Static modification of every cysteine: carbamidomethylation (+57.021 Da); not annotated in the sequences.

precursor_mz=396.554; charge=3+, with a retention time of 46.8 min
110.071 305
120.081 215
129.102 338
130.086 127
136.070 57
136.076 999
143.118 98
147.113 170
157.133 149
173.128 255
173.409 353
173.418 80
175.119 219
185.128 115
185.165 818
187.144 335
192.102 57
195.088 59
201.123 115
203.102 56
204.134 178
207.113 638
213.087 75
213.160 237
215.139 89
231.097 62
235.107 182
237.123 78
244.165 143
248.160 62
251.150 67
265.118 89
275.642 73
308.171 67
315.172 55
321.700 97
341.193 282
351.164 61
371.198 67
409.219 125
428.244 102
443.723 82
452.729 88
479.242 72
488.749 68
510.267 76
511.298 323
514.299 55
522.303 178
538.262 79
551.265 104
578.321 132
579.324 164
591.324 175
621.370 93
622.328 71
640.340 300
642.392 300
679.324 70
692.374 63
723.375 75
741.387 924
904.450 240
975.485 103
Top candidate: VLAYTEGLHGK, very strong
Modifications: none
Monoisotopic mass: 1186.6346 Da
Share of listed intensity explained: 64%
Bond coverage: 8 of 10
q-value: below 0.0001
Source protein: Neurobeachin (NBEA, Q8NFP9)
Neutral mass: 1186.640 Da
Stretches of unproven order: V1-L2, G7-L8
Fragment matches:
110.071: imm H
129.102: y1-H2O
130.086: y1-NH3
136.076: imm Y
147.113: y1
157.133: internal-LA-CO
185.128: internal-LA
185.165: a2
195.088: internal-HG
203.102: internal-TE-CO
204.134: y2
207.113: internal-AY-CO
213.087: internal-TE-H2O
213.160: b2
231.097: internal-TE
235.107: internal-AY
237.123: internal-YT-CO
251.150: internal-LH
265.118: internal-YT
308.171: internal-GLH
341.193: y3
371.198: y7^2+
443.723: y8-H2O^2+
452.729: y8^2+
479.242: y9-H2O^2+
511.298: y5
622.328: y6-H2O
640.340: y6
723.375: y7-H2O
741.387: y7
904.450: y8
975.485: y9

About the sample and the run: The analysed material came from Homo sapiens. Cleavage enzyme: trypsin. Fragment spectra were generated by HCD and measured on Orbitrap Fusion.